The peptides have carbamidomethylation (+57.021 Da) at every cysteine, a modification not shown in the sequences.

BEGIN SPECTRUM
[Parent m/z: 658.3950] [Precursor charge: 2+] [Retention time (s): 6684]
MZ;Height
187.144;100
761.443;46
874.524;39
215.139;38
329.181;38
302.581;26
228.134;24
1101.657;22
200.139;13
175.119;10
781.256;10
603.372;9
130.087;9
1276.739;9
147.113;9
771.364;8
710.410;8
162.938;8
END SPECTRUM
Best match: TINLLSALETIK (secure)
Modifications: none; Molecular formula: C59H106N14O19; Error: -0.3 ppm; Cleavages seen: 6 of 11; Order taken from the database: T1-I2, S6-A7, L8-I11
Fragment assignments: {"y1-NH3": 130.087, "y1": 147.113, "a2": 187.144, "IN-CO internal": 200.139, "b2": 215.139, "IN internal": 228.134, "b3": 329.181, "y5": 603.372, "y7": 761.443, "y8": 874.524, "y10": 1101.657}

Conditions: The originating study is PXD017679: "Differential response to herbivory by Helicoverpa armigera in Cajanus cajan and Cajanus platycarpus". Sample: Cajanus cajan. Leaf proteomes of pod borer susceptible Cajanus cajan and resistant wild relative Cajanus platycarpus are compared after Helicoverpa armigera herbivory. The design likely includes control and herbivore-fed leaves at time points such as 96 h. The digesting enzyme was trypsin. The peptides were measured on Q Exactive HF.